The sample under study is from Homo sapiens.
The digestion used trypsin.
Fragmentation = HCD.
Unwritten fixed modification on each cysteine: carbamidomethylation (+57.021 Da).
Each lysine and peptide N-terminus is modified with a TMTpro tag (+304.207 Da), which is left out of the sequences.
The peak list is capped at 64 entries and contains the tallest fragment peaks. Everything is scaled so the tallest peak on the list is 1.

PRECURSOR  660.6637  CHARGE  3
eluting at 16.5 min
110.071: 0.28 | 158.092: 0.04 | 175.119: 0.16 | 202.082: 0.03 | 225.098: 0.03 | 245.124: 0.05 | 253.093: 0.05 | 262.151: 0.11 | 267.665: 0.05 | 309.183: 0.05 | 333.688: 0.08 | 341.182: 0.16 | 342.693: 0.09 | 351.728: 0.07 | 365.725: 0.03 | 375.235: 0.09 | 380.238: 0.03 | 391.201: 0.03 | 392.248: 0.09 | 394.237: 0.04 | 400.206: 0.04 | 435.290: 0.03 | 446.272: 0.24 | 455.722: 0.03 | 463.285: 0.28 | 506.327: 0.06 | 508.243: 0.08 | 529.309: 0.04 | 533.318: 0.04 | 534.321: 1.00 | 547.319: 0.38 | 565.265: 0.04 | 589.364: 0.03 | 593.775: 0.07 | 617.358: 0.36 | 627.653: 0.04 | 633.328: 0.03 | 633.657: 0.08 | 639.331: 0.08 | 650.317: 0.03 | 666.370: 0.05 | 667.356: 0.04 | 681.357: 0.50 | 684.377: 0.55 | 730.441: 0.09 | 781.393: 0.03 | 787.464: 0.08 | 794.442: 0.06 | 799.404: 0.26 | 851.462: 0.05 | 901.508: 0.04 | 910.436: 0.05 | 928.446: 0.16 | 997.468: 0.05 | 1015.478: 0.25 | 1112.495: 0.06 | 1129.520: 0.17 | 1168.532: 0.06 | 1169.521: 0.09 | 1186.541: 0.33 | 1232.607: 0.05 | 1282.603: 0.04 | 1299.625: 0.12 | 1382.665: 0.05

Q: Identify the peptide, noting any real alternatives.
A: SAAM(+15.99)LGNSEDHTALSR (0.99)

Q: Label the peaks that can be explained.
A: [(534.32, "b3"), (684.38, "y6"), (681.36, "b4"), (547.32, "y5"), (617.36, "b4-CH4SO"), (1186.54, "y11"), (110.07, "imm(H)"), (463.29, "b2"), (799.40, "y7"), (1015.48, "y9"), (446.27, "y4"), (1129.52, "y10"), (175.12, "y1"), (928.45, "y8"), (1299.63, "y12"), (262.15, "y2"), (342.69, "y6²⁺"), (375.24, "y3"), (1169.52, "y11-NH3"), (730.44, "b5-CH4SO"), (392.25, "b1"), (639.33, "precursor-CH4SO³⁺"), (333.69, "y6-H2O²⁺"), (787.46, "b6-CH4SO"), (508.24, "y9²⁺"), (593.78, "y11²⁺"), (506.33, "a3"), (794.44, "b5"), (1168.53, "y11-H2O"), (1112.50, "y10-NH3"), (910.44, "y8-H2O"), (245.12, "y2-NH3"), (851.46, "b6"), (666.37, "y6-H2O"), (1232.61, "b10-CH4SO"), (253.09, "internal DH"), (1382.67, "y13-CH4SO"), (997.47, "y9-H2O"), (901.51, "b7-CH4SO"), (1282.60, "y12-NH3"), (529.31, "y5-H2O"), (158.09, "y1-NH3"), (667.36, "y6-NH3"), (400.21, "y7²⁺"), (565.27, "y10²⁺"), (391.20, "y7-H2O²⁺"), (455.72, "y8-H2O²⁺"), (781.39, "y7-H2O"), (650.32, "y12²⁺"), (435.29, "a2"), (202.08, "internal NS"), (225.10, "internal DH-CO")]

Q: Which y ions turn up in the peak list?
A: y1, y2, y3, y4, y5, y6, y7, y8, y9, y10, y11 and y12.

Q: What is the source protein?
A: Sorting nexin-2 (SNX2, O60749), residues 347 to 362.